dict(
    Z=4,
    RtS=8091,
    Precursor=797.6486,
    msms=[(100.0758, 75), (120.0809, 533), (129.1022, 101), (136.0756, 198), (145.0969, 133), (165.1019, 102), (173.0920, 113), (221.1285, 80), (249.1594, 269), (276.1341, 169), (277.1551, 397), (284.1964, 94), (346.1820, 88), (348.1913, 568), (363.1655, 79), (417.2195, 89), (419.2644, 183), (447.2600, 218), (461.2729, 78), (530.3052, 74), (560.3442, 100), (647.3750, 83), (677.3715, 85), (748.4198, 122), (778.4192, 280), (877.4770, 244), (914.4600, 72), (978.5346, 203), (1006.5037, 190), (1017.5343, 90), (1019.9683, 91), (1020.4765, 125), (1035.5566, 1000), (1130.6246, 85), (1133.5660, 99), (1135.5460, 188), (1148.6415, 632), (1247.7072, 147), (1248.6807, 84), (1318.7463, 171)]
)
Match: ATFQAYQILIGKDMEETIEEETSGDLKK (confidence 90%)
PTMs: none
Molecular formula: C139H223N33O50S
Theoretical neutral mass: 3186.5642 Da
Cleavages seen: 8 of 27
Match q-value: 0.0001
Order not fixed by the main ion series: A1-T2, F3-I10, G11-I18, G24-K28
Ions assigned: 560.3442 = y5, 647.3750 = y6, 748.4198 = y7, 877.4770 = y8, 1006.5037 = y9, 1135.5460 = y10, 1019.9683 = y18++, 173.0920 = b2, 129.1022 = y1-H2O, 145.0969 = a2, 284.1964 = internal LIG, 363.1655 = internal QAY, 120.0809 = imm. F, 136.0756 = imm. Y, 1020.4765 = y18++ 13C

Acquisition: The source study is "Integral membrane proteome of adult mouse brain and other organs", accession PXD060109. Sampled organism(s): Mus musculus. Sample conditions: genotype: wild type; material: intestine; extract: integral membrane fraction (carbonate-extracted); time: adult. The proteins underwent trypsin digestion.